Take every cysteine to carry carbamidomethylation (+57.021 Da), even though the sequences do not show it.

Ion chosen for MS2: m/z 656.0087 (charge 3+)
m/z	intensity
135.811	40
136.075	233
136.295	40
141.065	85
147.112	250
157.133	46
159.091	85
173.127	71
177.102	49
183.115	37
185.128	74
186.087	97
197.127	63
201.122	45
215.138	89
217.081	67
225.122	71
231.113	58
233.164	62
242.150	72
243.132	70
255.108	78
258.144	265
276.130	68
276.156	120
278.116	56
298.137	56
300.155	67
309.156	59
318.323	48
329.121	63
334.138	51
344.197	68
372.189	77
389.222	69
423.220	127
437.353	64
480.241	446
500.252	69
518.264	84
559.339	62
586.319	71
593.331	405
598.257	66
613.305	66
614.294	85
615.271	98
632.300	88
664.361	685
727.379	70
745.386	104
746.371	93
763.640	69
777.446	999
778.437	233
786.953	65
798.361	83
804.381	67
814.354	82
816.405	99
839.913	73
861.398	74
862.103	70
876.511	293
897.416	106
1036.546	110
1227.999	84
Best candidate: QFIEGGLANCVLALGFEK
How sure: 99%
Mods: only the fixed ones; Theoretical neutral mass: 1965.0030 Da; Mass error: +0.7 ppm; Share of listed intensity explained: 64%; Bond coverage: 14 of 17; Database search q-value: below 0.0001; Observed mass: 1965.004 Da; Order not shown by the fragments: Q1-F2, A8-N9
Peak assignments: y7 at 777.446 | y6 at 664.361 | y4 at 480.241 | y5 at 593.331 | y8 at 876.511 | y2-H2O at 258.144 | y1 at 147.112 | y3 at 423.220 | y2 at 276.156 | y9 at 1036.546 | b7 at 745.386 | b6-NH3 at 615.271 | AN internal at 186.087 | IE-CO internal at 215.138 | b6 at 632.300 | b6-H2O at 614.294 | b4 at 518.264 | b3-NH3 at 372.189 | LA internal at 185.128 | GLA internal at 242.150 | IE-H2O internal at 225.122 | IE internal at 243.132 | b7-H2O at 727.379 | b4-H2O at 500.252 | b3 at 389.222 | b2 at 276.130 | IEG internal at 300.155 | GFE internal at 334.138 | LA-CO internal at 157.133

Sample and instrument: Sample species: Mytilus edulis. The sample: material: digestive gland mitochondria; extract: phosphoprotein enrichment; treatment: hypoxia-reoxygenation (10 min anoxia, 15 min reoxygenation). The peptides come from proteins digested with trypsin. Spectrometer: Q Exactive.